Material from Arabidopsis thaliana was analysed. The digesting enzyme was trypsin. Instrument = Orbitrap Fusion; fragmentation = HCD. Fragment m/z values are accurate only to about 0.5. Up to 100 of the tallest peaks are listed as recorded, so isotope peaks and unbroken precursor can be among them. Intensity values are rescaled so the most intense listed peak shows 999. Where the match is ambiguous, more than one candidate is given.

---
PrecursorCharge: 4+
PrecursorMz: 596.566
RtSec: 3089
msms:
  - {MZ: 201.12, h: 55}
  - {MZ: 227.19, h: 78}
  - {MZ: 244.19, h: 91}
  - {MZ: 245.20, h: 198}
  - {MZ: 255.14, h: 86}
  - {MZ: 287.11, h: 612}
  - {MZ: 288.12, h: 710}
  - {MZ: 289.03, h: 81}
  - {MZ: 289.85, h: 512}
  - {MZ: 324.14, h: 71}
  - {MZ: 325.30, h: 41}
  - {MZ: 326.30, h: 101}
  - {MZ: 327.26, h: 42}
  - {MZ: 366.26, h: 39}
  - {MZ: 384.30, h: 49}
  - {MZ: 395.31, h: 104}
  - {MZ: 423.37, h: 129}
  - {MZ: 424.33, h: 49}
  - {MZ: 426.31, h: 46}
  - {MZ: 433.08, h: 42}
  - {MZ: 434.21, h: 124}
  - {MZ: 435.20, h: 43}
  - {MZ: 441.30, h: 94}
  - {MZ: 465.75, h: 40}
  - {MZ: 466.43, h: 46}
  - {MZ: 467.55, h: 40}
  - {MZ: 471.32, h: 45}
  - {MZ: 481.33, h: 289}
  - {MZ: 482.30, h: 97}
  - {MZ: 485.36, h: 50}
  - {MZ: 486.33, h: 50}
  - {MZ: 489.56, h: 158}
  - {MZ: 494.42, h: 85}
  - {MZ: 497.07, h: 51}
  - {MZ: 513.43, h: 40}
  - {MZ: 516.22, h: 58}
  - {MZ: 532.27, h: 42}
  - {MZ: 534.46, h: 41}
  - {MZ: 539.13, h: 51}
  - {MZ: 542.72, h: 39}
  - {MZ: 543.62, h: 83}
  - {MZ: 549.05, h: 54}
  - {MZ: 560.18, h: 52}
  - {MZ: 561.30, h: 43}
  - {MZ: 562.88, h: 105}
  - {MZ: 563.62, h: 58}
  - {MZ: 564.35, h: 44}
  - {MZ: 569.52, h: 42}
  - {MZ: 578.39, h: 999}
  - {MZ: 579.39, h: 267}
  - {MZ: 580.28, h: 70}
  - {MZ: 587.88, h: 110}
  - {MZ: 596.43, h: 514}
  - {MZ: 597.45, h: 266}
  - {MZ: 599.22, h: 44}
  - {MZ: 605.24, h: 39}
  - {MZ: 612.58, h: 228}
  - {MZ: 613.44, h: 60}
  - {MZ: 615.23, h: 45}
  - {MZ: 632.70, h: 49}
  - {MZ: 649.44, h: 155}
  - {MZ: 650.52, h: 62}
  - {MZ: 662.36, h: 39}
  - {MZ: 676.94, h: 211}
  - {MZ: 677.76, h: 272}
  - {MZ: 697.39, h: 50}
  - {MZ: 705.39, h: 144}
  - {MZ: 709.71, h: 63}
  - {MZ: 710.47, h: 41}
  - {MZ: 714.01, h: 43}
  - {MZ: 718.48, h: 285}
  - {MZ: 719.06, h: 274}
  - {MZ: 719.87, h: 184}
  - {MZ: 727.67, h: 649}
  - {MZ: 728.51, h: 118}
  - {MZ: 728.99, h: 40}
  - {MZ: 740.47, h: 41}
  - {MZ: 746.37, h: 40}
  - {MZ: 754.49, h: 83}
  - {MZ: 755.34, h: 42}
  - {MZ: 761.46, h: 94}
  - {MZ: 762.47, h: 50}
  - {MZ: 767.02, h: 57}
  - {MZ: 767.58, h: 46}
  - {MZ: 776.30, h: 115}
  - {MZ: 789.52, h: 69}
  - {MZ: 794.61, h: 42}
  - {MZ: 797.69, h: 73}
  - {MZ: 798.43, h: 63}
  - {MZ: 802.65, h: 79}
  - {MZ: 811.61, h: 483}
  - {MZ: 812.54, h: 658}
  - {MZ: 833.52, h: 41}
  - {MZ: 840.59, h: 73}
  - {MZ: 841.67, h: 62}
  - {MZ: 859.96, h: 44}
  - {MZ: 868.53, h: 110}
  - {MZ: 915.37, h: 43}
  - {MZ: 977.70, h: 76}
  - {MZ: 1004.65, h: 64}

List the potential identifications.
KLAGDQNLHFVETPALAPPEVH
Conf.: 0.99

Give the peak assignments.
255.14 → y2
289.85 → y5²⁺
384.30 → y3
481.33 → y4
482.30 → y4 isotope
485.36 → b5
489.56 → b9²⁺
562.88 → b10²⁺
578.39 → y5
579.39 → y5 isotope
612.58 → b11²⁺
649.44 → y6
650.52 → y6 isotope
676.94 → b12²⁺
718.48 → b13-H2O²⁺
727.67 → b13²⁺
776.30 → b14²⁺
811.61 → b15²⁺
812.54 → a8
833.52 → y8
840.59 → b8
977.70 → b9

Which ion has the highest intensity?
Ion: y5. m/z: 578.39. Corresponds to the last 5 residues (PPEVH), charge 1+.

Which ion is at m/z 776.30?
Ion: b14²⁺. m/z: 776.30. Corresponds to the first 14 residues (KLAGDQNLHFVETP), charge 2+.

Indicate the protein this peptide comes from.
GTP-binding nuclear protein Ran-1 (RAN1, P41916), residues 170 to 191; number of other genes with the same peptide: 2.

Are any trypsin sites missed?
1 skipped, after K1.